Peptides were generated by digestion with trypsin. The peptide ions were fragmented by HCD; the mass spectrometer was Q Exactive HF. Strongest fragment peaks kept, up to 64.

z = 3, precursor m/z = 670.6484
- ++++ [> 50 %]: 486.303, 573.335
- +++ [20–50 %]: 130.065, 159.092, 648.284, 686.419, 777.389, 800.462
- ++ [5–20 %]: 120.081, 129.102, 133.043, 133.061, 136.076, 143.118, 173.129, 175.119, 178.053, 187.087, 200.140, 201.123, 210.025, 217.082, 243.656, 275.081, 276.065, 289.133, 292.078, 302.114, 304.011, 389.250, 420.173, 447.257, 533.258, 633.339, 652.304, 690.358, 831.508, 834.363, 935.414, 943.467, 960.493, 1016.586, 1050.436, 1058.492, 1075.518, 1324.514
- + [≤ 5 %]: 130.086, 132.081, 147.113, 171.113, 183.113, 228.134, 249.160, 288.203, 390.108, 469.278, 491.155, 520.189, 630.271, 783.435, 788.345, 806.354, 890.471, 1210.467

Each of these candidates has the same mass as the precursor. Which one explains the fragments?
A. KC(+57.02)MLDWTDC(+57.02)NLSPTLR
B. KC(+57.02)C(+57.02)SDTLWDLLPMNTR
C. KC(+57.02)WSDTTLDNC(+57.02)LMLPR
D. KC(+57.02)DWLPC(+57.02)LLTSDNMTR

Best fit: A

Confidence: confident, 99%
Peak annotations:
175.119 → y1
288.203 → y2
389.250 → y3
486.303 → y4
243.656 → y4^2
573.335 → y5
686.419 → y6
800.462 → y7
960.493 → y8
1075.518 → y9
289.133 → b2
420.173 → b3
533.258 → b4
648.284 → b5
834.363 → b6
935.414 → b7
1050.436 → b8
1210.467 → b9
1324.514 → b10
469.278 → y4-NH3
783.435 → y7-NH3
943.467 → y8-NH3
1058.492 → y9-NH3
630.271 → b5-H2O
173.129 → int LS-CO
183.113 → int LS-H2O
200.140 → int NL-CO
201.123 → int LS
217.082 → int TD
228.134 → int NL
275.081 → int C(+57.02)N
276.065 → int DC(+57.02)
292.078 → int C(+57.02)M
302.114 → int DW
390.108 → int DC(+57.02)N
491.155 → int TDC(+57.02)N
520.189 → int C(+57.02)MLD
133.043 → imm C(cam)
159.092 → imm W